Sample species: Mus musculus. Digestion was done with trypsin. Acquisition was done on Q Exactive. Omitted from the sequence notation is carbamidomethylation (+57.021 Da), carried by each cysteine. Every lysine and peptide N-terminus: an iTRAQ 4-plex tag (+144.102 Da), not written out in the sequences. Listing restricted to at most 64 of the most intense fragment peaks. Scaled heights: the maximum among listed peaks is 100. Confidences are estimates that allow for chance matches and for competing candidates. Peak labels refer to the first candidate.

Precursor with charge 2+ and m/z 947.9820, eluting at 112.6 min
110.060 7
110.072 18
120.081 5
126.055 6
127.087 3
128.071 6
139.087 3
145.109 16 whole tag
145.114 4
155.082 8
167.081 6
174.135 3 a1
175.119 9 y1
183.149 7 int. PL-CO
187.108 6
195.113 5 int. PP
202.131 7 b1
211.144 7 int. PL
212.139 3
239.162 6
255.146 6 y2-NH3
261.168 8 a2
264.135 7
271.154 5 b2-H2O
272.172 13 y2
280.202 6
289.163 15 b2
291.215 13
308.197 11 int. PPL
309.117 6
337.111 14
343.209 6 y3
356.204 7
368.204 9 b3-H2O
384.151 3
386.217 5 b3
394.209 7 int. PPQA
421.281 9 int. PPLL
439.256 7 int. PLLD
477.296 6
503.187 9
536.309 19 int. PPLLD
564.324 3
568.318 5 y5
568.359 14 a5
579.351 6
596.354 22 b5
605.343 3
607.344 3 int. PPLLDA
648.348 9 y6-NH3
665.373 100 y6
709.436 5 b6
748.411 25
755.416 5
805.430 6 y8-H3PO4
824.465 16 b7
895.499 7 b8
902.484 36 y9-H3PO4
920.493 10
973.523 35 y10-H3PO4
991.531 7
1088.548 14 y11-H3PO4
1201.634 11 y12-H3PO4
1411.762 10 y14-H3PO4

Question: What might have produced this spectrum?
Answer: GSPPLLDAPAS(ph)PPQAPR (confidence 99%)

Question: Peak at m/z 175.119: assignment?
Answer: That peak, m/z 175.119, is y1: the last residue (R), charge 1+.

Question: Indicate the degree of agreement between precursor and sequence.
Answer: Error +1.2 ppm vs. calculated m/z 947.9809.

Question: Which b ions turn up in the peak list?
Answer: b1, b2, b3, b5, b6, b7 and b8.

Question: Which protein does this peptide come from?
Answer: Membrane-associated phosphatidylinositol transfer protein 3 (Pitpnm3, Q3UHE1), residues 494 to 510.